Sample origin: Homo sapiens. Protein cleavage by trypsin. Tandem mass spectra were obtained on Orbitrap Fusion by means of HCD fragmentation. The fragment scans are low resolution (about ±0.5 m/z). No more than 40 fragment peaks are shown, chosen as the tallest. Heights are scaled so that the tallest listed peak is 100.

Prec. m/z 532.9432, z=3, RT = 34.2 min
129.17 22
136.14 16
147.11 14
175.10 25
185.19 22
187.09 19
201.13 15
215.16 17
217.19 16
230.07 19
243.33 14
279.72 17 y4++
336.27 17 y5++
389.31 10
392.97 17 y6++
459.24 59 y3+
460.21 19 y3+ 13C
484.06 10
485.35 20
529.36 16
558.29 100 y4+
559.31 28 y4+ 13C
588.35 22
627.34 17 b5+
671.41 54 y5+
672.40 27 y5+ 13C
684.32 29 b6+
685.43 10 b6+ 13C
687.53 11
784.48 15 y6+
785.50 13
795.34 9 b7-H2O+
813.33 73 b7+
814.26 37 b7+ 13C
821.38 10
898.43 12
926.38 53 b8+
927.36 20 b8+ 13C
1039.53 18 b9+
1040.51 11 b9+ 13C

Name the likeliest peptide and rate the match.
EREPDGELLVHRF
How sure: very high, 99%
Competing matches: n/a

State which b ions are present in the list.
b5, b6, b7, b8 and b9.

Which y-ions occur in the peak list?
y3, y4, y5 and y6.

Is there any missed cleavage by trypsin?
The enzyme failed to cut after R2 and R12, giving a count of 2.